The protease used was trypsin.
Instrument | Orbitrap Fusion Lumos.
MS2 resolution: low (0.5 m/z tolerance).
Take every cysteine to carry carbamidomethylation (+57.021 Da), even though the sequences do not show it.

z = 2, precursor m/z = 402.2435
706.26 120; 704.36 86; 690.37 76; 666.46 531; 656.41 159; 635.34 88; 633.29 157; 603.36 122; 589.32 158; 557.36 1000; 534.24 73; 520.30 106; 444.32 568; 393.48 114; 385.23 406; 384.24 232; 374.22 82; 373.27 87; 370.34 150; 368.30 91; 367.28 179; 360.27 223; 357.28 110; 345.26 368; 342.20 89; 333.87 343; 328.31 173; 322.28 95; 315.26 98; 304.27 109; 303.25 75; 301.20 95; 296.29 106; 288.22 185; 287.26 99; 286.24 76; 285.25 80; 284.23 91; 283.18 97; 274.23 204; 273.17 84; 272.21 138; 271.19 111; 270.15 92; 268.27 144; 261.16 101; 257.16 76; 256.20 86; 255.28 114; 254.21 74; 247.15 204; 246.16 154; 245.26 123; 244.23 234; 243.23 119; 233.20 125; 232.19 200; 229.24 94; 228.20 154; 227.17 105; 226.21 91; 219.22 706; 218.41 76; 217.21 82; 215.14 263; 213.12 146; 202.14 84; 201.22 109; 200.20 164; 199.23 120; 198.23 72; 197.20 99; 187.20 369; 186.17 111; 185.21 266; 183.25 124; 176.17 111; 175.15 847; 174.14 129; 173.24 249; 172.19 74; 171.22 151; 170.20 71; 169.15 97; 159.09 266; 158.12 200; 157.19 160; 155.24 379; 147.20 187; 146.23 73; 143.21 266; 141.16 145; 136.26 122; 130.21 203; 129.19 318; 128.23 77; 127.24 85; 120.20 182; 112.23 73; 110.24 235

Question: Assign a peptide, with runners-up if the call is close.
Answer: M(ox)VLVLGR
Conf.: 99%
Could also be: none found

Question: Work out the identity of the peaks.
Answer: y1-H2O (157.19) | y1-NH3 (158.12) | y1 (175.15) | y2-NH3 (215.14) | a2 (219.22) | y2 (232.19) | b2 (247.15) | b3-H2O (342.20) | y3 (345.26) | b3 (360.27) | p-H2O^2+ (393.48) | y4 (444.32) | y5 (557.36) | y6 (656.41)

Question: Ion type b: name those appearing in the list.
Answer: b2 and b3.

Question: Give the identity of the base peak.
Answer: You are looking at y5 at m/z 557.36, which corresponds to the last 5 residues (LVLGR), charge 1+.